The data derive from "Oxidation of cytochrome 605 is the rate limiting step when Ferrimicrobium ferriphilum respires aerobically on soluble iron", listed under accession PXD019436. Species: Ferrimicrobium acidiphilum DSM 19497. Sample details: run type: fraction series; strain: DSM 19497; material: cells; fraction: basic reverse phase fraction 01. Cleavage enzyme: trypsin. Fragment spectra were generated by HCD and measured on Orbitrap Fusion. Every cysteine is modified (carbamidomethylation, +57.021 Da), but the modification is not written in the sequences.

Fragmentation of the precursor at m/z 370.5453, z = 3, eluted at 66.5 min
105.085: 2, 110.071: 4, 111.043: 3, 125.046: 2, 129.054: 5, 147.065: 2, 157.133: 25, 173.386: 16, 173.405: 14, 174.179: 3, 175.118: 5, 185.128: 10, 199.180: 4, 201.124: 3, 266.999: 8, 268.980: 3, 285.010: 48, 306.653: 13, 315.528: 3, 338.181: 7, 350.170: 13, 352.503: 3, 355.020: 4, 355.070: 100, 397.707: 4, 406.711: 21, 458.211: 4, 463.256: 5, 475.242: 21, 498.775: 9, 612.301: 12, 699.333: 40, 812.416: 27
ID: LAILSHHYR (99%)
PTMs: none; Chemical formula: C51H80N16O12; Calculated mass: 1108.6142 Da; Backbone bonds with an ion: 8 of 8; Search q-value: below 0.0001; Source protein: L-cysteine:1D-myo-inositol 2-amino-2-deoxy-alpha-D-glucopyranoside ligase (mshC, A0A0D8FY50); Location: 291-299; Neutral mass: 1108.614 Da; Order not shown by the fragments: none
Ions assigned:
| m/z | ion |
|---|---|
| 699.33 | y5 |
| 812.42 | y6 |
| 157.13 | a2 |
| 406.71 | y6^2 |
| 475.24 | y3 |
| 306.65 | y4^2 |
| 350.17 | y5^2 |
| 612.30 | y4 |
| 185.13 | b2 |
| 498.78 | y8^2 |
| 338.18 | y2 |
| 463.26 | y7^2 |
| 175.12 | y1 |
| 110.07 | immonium H |
| 397.71 | y6-H2O^2 |
| 458.21 | y3-NH3 |
| 201.12 | int LS |